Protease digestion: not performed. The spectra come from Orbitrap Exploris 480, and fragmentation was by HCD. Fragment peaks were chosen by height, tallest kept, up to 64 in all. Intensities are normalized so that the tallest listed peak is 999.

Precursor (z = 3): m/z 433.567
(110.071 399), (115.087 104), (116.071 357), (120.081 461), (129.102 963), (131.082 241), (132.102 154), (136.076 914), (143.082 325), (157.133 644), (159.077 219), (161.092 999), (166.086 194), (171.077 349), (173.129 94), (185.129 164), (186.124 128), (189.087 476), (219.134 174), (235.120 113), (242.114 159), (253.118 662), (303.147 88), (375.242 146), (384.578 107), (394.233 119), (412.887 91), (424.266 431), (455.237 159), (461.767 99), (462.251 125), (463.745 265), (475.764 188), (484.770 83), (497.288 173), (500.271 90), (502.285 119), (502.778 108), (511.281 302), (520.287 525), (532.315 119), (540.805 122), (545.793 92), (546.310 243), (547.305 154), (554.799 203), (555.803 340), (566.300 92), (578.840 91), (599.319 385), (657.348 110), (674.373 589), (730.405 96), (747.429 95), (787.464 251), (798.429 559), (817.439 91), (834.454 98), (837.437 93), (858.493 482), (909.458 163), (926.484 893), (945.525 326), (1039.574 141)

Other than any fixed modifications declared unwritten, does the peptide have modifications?
No, there is none to report.

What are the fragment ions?
253.118: y2, 798.429: y6, 926.484: y7, 463.745: y7^2, 1039.574: y8, 520.287: y8^2, 555.803: y9^2, 599.319: y10^2, 189.087: b2, 909.458: y7-17, 455.237: y7-17^2, 171.077: b2-18, 242.114: b3-18, 161.092: a2, 131.082: internal SA-28, 157.133: internal AI-28, 159.077: internal SA, 185.129: internal AI, 120.081: imm. F, 136.076: imm. Y

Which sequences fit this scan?
TSAIQNRFKYA (0.99)